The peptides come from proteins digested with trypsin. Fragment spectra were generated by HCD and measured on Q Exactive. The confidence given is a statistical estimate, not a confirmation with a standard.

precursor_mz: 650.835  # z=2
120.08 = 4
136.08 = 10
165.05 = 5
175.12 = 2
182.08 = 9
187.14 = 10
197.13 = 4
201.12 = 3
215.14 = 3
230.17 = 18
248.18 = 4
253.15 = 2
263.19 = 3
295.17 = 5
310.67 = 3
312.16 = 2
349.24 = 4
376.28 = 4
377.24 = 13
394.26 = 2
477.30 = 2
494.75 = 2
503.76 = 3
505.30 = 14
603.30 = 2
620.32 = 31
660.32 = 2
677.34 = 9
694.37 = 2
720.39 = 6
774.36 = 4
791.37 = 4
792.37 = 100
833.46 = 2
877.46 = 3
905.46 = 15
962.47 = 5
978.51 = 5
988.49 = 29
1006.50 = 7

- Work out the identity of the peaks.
  182.08,y1
295.17,y2
377.24,b1
505.30,b2
620.32,b3
677.34,b4
792.37,b5
905.46,b6
1006.50,b7
603.30,b3-NH3
660.32,b4-NH3
774.36,b5-H2O
988.49,b7-H2O
349.24,a1
477.30,a2
877.46,a6
978.51,a7
187.14,internal LT-CO
197.13,internal LT-H2O
215.14,internal LT
120.08,imm. F
136.08,imm. Y
230.17,tag ion

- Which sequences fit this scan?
  1) [TMT6plex]-FQDGDLTLY (0.99)